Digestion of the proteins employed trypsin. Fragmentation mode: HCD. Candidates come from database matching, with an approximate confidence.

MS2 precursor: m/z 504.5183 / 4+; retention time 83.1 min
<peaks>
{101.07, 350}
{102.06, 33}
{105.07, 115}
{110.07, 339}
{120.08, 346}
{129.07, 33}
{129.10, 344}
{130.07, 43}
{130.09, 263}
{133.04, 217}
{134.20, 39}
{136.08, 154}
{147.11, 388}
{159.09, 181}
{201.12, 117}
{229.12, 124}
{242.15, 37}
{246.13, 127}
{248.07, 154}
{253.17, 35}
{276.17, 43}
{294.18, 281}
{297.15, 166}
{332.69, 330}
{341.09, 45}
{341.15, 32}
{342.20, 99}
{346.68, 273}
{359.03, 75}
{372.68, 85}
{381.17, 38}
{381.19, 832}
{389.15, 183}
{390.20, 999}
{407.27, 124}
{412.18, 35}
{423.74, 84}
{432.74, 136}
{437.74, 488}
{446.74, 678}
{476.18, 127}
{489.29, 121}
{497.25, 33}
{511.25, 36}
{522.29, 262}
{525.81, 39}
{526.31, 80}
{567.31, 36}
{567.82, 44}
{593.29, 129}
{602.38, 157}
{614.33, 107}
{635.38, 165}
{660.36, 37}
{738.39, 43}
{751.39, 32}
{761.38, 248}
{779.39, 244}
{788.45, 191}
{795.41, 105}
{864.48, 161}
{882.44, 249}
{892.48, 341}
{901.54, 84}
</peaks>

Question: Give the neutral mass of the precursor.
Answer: That works out to 2014.044 Da: (m/z − 1.00728) × 4.

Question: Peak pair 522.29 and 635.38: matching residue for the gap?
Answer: The two peaks differ by 113.09; this matches leucine or isoleucine (L/I), residue mass 113.08.

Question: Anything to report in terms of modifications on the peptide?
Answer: Yes, the peptide has carbamidomethylation on C12.

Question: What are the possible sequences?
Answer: HARNNVSLLQSC[+57.0215]IDLFK 0.99

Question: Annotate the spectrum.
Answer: 147.11 [y(1)], 294.18 [y(2)], 407.27 [y(3)], 522.29 [y(4)], 635.38 [y(5)], 795.41 [y(6)], 882.44 [y(7)], 593.29 [b(5)], 297.15 [b(5)++], 346.68 [b(6)++], 779.39 [b(7)], 390.20 [b(7)++], 892.48 [b(8)], 446.74 [b(8)++], 567.31 [b(10)++], 129.10 [y(1)-H2O], 130.09 [y(1)-NH3], 276.17 [y(2)-H2O], 761.38 [b(7)-H2O], 381.19 [b(7)-H2O++], 437.74 [b(8)-H2O++], 751.39 [a(7)], 864.48 [a(8)], 201.12 [internal SL], 229.12 [internal ID], 242.15 [internal LQ], 248.07 [internal SC[+57.0215]], 342.20 [internal IDL], 389.15 [internal C[+57.0215]ID], 476.18 [internal SC[+57.0215]ID], 101.07 [Q immonium], 110.07 [H immonium], 120.08 [F immonium], 133.04 [C(cam) immonium], 567.82 [b(10)++ M+1]

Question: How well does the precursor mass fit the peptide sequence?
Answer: A theoretical m/z of 504.5177 puts the error at +1.1 ppm.

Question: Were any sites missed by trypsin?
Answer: It contains 1, located after R3.

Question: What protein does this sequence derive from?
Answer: Sorting nexin-5 (Snx5, Q9D8U8), residues 386 to 402.

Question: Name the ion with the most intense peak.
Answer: m/z 390.20 corresponds to b(7)++, i.e. the first 7 residues (HARNNVS), charge 2+.